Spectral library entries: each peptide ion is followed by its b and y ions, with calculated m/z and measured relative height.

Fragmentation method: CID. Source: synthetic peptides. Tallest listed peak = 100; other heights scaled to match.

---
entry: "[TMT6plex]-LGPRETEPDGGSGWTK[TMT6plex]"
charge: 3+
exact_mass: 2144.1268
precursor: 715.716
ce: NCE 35
mz_values: [327.22,343.25,376.28,391.74,400.28,442.26,477.32,506.78,555.31,567.29,612.82,641.34,653.43,663.40,669.85,682.34,720.42,741.87,807.46,824.91,834.91,864.48,873.44,883.52,885.44,901.95,921.50,1012.56,1036.53,1133.58,1224.64,1363.67,1482.74]
intensity_values: [3,5,11,3,4,4,28,48,5,8,100,6,2,10,10,1,7,13,4,2,13,5,4,2,7,15,69,7,2,16,4,1,2]
ion: ["b(4) 2+","b(1)","y(1)","b(5) 2+","b(2)","b(6) 2+","y(2)","b(7) 2+","b(8) 2+","y(9) 2+","b(9) 2+","b(10) 2+","b(4)","y(3)","b(11) 2+","y(11) 2+","y(4)","b(13) 2+","y(5)","y(13) 2+","b(14) 2+","y(6)","y(14) 2+","b(6)","b(15) 2+","y(15) 2+","y(7)","b(7)","y(8)","y(9)","b(9)","y(11)","b(13)"]

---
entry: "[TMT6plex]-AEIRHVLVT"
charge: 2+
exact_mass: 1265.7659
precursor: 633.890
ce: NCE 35
mz_values: [301.21,332.22,350.22,362.73,418.75,430.25,431.29,468.28,483.79,524.83,543.33,568.35,574.36,724.45,836.49,837.53,935.56,966.57]
intensity_values: [6,5,2,9,2,22,6,100,10,13,4,75,4,3,14,16,8,8]
ion: ["b(1)","y(3)","b(4) 2+","y(6) 2+","b(5) 2+","b(2)","y(4)","b(6) 2+","y(8) 2+","b(7) 2+","b(3)","y(5)","b(8) 2+","y(6)","b(5)","y(7)","b(6)","y(8)"]

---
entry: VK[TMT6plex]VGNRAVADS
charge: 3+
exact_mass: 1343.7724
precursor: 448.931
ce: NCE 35
mz_values: [221.08,229.17,278.70,292.11,307.22,364.24,391.18,395.20,442.29,457.33,477.81,527.34,556.40,562.86,620.37,623.36,732.36,789.38]
intensity_values: [7,1,2,5,2,1,1,1,3,11,8,79,2,74,100,2,2,3]
ion: ["y(2)","b(2) 2+","b(3) 2+","y(3)","b(4) 2+","b(5) 2+","y(4)","y(8) 2+","b(6) 2+","b(2)","b(7) 2+","b(8) 2+","b(3)","b(9) 2+","b(10) 2+","y(10) 2+","y(7)","y(8)"]

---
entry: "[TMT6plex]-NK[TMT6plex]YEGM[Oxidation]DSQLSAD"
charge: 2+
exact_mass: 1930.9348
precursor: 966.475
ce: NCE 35
mz_values: [620.29,656.83,700.35,701.47,764.38,820.92,864.53,882.35,899.96,939.37,993.58,1312.66]
intensity_values: [5,67,10,10,71,100,67,5,48,5,24,14]
ion: ["y(6)","b(7) 2+","b(8) 2+","b(2)","b(9) 2+","b(10) 2+","b(3)","y(8)","b(12) 2+","y(9)","b(4)","b(7)"]

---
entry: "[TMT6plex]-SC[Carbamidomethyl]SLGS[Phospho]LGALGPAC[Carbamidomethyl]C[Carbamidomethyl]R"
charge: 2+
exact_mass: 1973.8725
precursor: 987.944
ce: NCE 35
mz_values: [317.20,335.15,452.71,477.23,495.18,564.26,566.22,621.26,649.77,663.27,677.35,706.31,720.29,734.37,749.83,829.85,833.38,901.37,904.41,961.43,1014.45,1071.47,1074.52,1142.51,1241.52,1255.60,1298.54,1312.62,1411.62,1480.71,1498.65,1640.74,1658.68,1800.77]
intensity_values: [2,3,1,10,11,15,3,4,8,44,27,4,100,16,2,9,48,12,28,61,3,11,80,21,6,38,7,19,5,7,5,2,3,6]
ion: ["b(1)","y(2)","y(8) 2+","b(2)","y(3)","b(3)","y(4)","y(11) 2+","y(12) 2+","y(5)","b(4)","y(13) 2+","y(6)","b(5)","y(14) 2+","y(15) 2+","y(7)","b(6)","y(8)","y(9)","b(7)","b(8)","y(10)","b(9)","y(11)","b(10)","y(12)","b(11)","y(13)","b(13)","y(14)","b(14)","y(15)","b(15)"]

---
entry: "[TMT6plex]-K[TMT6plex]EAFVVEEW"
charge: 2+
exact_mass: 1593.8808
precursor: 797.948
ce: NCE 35
mz_values: [467.79,517.33,566.86,587.43,631.38,695.90,716.47,787.51,934.58,1033.64,1132.71,1261.76,1390.80]
intensity_values: [20,39,36,3,66,100,4,2,7,14,13,8,2]
ion: ["b(4) 2+","b(5) 2+","b(6) 2+","b(1)","b(7) 2+","b(8) 2+","b(2)","b(3)","b(4)","b(5)","b(6)","b(7)","b(8)"]

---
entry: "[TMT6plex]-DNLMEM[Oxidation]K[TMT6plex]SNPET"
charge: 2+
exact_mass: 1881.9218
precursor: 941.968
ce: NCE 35
mz_values: [345.20,346.16,459.24,460.20,572.32,668.85,703.36,712.85,769.39,817.92,832.41,882.44,904.49,979.44,1051.53,1180.57,1311.61,1336.70,1423.73,1424.70,1537.78,1538.74]
intensity_values: [18,4,7,3,11,6,16,11,100,9,30,88,9,3,8,6,6,2,2,3,6,14]
ion: ["b(1)","y(3)","b(2)","y(4)","b(3)","b(7) 2+","b(4)","y(10) 2+","b(9) 2+","b(10) 2+","b(5)","b(11) 2+","y(6)","b(6)","y(7)","y(8)","y(9)","b(7)","b(8)","y(10)","b(9)","y(11)"]

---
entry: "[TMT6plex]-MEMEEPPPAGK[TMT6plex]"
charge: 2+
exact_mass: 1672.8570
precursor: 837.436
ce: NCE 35
mz_values: [361.21,376.28,398.25,433.30,490.25,601.39,621.29,698.44,750.34,795.49,879.38,924.54,976.43,1053.58,1073.48,1184.62,1241.57,1298.60,1313.66]
intensity_values: [4,4,4,4,11,14,7,19,28,100,79,6,10,5,2,6,2,2,3]
ion: ["b(1)","y(1)","y(6) 2+","y(2)","b(2)","y(4)","b(3)","y(5)","b(4)","y(6)","b(5)","y(7)","b(6)","y(8)","b(7)","y(9)","b(9)","b(10)","y(10)"]

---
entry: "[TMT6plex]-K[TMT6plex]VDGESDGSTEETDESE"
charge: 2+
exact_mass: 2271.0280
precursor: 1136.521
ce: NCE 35
mz_values: [587.43,623.84,667.35,686.50,709.25,717.88,782.40,801.52,838.29,858.54,939.34,954.96,987.59,1019.48,1026.37,1074.62,1083.40,1189.65,1198.42,1246.67,1285.45,1333.70,1434.75,1471.52,1563.79]
intensity_values: [15,2,3,7,4,4,12,100,4,2,2,2,9,1,1,6,11,50,1,2,2,2,1,12,1]
ion: ["b(1)","b(8) 2+","b(9) 2+","b(2)","y(6)","b(10) 2+","b(11) 2+","b(3)","y(7)","b(4)","y(8)","b(14) 2+","b(5)","b(15) 2+","y(9)","b(6)","y(10)","b(7)","y(11)","b(8)","y(12)","b(9)","b(10)","y(14)","b(11)"]